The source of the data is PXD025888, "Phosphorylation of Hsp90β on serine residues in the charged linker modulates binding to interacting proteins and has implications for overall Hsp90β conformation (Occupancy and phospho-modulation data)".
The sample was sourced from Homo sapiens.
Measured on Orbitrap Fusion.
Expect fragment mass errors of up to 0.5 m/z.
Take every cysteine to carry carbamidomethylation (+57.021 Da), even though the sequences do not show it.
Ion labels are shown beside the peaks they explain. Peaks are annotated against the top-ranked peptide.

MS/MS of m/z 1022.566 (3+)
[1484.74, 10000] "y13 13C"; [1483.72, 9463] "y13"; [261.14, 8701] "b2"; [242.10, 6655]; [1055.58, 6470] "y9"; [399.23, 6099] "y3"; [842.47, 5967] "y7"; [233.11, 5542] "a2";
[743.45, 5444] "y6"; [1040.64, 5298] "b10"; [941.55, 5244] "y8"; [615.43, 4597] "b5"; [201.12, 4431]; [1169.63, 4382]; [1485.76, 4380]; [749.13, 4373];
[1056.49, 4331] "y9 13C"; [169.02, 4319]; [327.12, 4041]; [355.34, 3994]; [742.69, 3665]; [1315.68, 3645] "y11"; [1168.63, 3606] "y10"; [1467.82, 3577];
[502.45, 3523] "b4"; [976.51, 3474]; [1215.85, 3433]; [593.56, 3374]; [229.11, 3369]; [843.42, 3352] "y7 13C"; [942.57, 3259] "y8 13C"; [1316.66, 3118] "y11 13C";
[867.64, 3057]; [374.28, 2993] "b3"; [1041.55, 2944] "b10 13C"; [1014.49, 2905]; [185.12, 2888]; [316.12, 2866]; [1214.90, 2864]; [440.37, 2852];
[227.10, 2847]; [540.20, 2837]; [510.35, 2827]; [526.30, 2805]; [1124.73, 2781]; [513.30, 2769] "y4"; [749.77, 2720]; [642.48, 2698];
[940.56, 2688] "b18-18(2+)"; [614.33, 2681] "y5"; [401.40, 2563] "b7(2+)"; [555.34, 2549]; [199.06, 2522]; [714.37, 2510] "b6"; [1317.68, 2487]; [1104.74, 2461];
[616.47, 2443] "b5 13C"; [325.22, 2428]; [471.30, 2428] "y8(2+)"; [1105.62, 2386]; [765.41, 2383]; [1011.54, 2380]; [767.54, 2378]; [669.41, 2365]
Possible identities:
#1 FLLQLVSPAAILDNSPAFLNVVETNPFK(+8) | almost certain
Calculated mass: 3064.6729 Da | Intensity explained: 51% | Species: Homo sapiens | Order taken from the database: F1-L2, P8-A10, I11-S15, P16-A17, P26-K28